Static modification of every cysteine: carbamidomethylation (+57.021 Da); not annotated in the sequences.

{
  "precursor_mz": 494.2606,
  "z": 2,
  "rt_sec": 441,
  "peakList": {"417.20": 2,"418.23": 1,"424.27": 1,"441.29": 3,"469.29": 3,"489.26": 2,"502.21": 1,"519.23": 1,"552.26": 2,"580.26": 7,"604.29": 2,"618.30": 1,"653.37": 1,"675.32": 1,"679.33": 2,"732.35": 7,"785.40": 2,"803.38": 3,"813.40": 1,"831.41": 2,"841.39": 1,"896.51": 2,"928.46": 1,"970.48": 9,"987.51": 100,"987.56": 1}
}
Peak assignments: 987.51 [precursor], 732.35 [y6], 441.29 [a4], 469.29 [b4], 831.41 [y7], 813.40 [b7], 502.21 [y4-NH3], 519.23 [y4], 653.37 [b6], 618.30 [y5]
Possible identities:
1. RVNVPSCR - high, 90%
Formula: C39H70N16O12S; Monoisotopic mass: 986.5080 Da; Share of listed intensity explained: 75%; Source protein: AsmA-like C-terminal domain-containing protein (Amuc_1323, B2UKM4); Protein positions: 231-238; Species: Akkermansia muciniphila; Order not fixed by the main ion series: P5-S6

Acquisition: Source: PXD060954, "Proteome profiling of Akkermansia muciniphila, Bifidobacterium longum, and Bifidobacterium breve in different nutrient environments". In terms of species, the sample is from Akkermansia muciniphila ATCC BAA-835. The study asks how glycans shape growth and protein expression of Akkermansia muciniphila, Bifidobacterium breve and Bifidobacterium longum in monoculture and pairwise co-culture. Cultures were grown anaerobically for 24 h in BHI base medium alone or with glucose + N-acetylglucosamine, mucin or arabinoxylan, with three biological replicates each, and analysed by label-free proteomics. Recorded for this sample: strain: ATCC BAA-835; treatment: monoculture; medium: BHI base medium; material: cell pellet; time: 24 h. The proteins had been digested by trypsin. The data come from timsTOF Pro.